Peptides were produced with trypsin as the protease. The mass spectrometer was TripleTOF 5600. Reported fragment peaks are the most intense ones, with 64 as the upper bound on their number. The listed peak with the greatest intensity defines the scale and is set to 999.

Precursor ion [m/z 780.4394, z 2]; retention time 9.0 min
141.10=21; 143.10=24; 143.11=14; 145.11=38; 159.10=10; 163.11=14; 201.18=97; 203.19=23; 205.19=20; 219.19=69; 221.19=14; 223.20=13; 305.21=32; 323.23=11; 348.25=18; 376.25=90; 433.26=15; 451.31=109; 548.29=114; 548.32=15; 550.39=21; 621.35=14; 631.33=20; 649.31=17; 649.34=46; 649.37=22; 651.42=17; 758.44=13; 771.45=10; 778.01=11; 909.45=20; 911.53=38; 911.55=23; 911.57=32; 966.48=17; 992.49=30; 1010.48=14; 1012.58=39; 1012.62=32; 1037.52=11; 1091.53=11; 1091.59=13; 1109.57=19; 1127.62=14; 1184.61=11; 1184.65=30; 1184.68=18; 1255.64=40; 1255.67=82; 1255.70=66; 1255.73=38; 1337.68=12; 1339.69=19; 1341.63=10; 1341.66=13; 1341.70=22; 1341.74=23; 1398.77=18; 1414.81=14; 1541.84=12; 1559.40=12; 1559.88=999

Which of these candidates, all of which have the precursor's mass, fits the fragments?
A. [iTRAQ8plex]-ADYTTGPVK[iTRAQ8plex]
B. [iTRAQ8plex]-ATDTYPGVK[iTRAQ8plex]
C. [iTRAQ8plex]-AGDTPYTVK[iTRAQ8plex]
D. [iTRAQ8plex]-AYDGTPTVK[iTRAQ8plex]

Answer: C
Matched b and y ions: 5 for A, 5 for B, 11 for C and 6 for D.

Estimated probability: 0.99
Explained peaks:
305.21: whole tag
348.25: a1
376.25: b1
451.31: y1
548.29: b3
550.39: y2
621.35: a4
631.33: b4-H2O
649.34: b4
651.42: y3
771.45: precursor-H2O 2+
909.45: b6
911.55: y5
992.49: b7-H2O
1012.58: y6
1109.57: b8
1127.62: y7
1184.65: y8
1559.88: precursor